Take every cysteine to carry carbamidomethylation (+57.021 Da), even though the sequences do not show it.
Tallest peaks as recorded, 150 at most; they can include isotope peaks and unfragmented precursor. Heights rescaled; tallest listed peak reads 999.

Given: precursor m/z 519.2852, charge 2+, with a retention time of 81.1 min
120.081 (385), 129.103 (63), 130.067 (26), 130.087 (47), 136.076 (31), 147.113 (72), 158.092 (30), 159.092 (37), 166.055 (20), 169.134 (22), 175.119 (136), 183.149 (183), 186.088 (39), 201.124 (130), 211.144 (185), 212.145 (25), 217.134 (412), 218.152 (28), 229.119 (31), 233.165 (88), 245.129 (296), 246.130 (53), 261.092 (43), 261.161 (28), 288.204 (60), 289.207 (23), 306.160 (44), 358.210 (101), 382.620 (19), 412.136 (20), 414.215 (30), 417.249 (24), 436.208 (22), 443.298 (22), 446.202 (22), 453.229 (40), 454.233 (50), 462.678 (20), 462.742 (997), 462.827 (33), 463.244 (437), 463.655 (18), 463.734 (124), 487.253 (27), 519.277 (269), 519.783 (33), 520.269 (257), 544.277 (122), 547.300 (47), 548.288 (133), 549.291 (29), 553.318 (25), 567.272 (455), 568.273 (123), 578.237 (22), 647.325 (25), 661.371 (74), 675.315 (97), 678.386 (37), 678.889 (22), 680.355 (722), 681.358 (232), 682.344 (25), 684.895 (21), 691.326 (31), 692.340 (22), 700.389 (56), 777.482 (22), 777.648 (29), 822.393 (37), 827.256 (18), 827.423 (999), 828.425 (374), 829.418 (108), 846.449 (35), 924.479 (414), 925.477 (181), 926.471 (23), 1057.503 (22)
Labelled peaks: y1 +R (175.119), y2 +M (306.160), y3 +F (453.229), y4 +N (567.272), y5 +I (680.355), y6 +F (827.423), y6^2 (414.215), y7 +P (924.479), y7^2 (462.742), b2 +LP (211.144), b3 +F (358.210), y1-NH3 (158.092), y7-NH3^2 (454.233), a2 (183.149), internal PF-CO (217.134), internal FI-CO (233.165), internal PF (245.129), internal FI (261.161), immonium F (120.081), b2+i (212.145), internal PF+i (246.130), y7^2+i (463.244), y4+i (568.273), y5+i (681.358), y6+i (828.425), y7+i (925.477)
Sequence: LPFINFMR
Probability: 99%
Mods: none
Intensity explained: 72%
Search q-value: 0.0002
Source protein: Arylsulfatase K (Arsk, Q9D2L1)
Organism: Mus musculus
Measured neutral mass: 1036.556 Da

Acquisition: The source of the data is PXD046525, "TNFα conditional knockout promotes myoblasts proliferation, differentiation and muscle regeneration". Sample origin: Mus musculus. Enzyme used for proteolysis: trypsin. Recorded with HCD fragmentation (instrument: Orbitrap Exploris 480).